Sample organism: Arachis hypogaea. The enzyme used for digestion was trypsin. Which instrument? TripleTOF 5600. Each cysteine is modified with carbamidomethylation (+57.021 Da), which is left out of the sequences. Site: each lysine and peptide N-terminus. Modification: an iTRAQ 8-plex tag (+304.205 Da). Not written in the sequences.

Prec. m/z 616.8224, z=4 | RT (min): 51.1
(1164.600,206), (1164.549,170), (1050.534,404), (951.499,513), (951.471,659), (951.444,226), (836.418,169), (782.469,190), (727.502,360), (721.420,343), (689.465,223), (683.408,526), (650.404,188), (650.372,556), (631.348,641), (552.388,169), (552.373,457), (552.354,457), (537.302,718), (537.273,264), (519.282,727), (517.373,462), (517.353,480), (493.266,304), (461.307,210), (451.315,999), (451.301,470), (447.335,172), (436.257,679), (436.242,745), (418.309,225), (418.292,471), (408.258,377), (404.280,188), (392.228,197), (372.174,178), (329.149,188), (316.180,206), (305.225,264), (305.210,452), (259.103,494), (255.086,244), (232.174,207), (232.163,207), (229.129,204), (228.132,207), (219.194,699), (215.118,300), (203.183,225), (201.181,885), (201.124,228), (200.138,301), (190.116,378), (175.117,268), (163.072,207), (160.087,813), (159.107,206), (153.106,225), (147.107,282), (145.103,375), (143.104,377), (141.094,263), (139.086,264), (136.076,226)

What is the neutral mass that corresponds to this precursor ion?
2463.260 Da, i.e. (m/z − 1.00728) × 4.

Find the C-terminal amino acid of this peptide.
The residue is lysine (K).

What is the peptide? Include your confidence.
MTLADDVNLEEFVMTK
Est. probability: 99%

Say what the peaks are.
y1	451.315
y2	552.373
y3	683.408
y4	782.469
b1	436.257
b2	537.302
b3	650.372
b4	721.420
b6	951.471
b7	1050.534
b8	1164.600
b2-H2O	519.282
a1	408.258
int LEE	372.174
tag ion	305.210

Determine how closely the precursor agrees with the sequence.
The calculated m/z equals 616.8285; accordingly, the error equals -10.0 ppm.

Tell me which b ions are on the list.
b1, b2, b3, b4, b6, b7 and b8.

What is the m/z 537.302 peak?
The peak at m/z 537.302 is b2: the first 2 residues (MT), charge 1+.